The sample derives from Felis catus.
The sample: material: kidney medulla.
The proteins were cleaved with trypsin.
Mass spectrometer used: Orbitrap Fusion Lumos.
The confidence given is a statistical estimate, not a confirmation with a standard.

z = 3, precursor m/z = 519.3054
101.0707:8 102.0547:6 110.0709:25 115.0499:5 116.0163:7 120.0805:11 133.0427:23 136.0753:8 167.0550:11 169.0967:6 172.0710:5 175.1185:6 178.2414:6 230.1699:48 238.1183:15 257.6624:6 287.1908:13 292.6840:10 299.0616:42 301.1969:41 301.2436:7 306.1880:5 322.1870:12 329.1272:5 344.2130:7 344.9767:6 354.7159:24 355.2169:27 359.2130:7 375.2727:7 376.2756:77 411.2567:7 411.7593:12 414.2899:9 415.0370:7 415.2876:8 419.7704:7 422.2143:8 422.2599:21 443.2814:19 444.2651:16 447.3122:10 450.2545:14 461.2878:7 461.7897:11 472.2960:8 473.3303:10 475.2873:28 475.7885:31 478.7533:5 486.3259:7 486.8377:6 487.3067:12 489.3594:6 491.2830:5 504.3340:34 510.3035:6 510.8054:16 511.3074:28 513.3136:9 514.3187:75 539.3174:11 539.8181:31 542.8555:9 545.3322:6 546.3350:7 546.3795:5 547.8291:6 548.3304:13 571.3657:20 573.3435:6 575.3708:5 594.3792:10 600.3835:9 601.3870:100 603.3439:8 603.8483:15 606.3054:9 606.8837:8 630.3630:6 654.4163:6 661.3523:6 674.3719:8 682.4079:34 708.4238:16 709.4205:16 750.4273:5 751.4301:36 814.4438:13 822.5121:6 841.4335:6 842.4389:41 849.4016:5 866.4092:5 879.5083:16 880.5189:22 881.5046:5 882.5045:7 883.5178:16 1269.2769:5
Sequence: (tmt)-NVAPAC(cam)LPQK(tmt)
Chance of being right: 99%
Mods: a TMT 6/10/11-plex tag on the N-terminus, carbamidomethylation on C6 and a TMT 6/10/11-plex tag on K10
Precursor mass error: -0.9 ppm
Share of listed intensity explained: 38%
Species: Felis catus
Neutral mass: 1554.894 Da
Fragment ions:
immonium Q 101.0707
immonium C(cam) 133.0427
tag ion 230.1699
y3-NH3++ 292.6840
y3++ 301.1969
internal-PAC(cam) 329.1272
b1 344.2130
y1 376.2756
a2 415.2876
b2 443.2814
a3 486.3259
y2-NH3 487.3067
y2 504.3340
b3 514.3187
y3 601.3870
a5 654.4163
b5 682.4079
a6 814.4438
b6 842.4389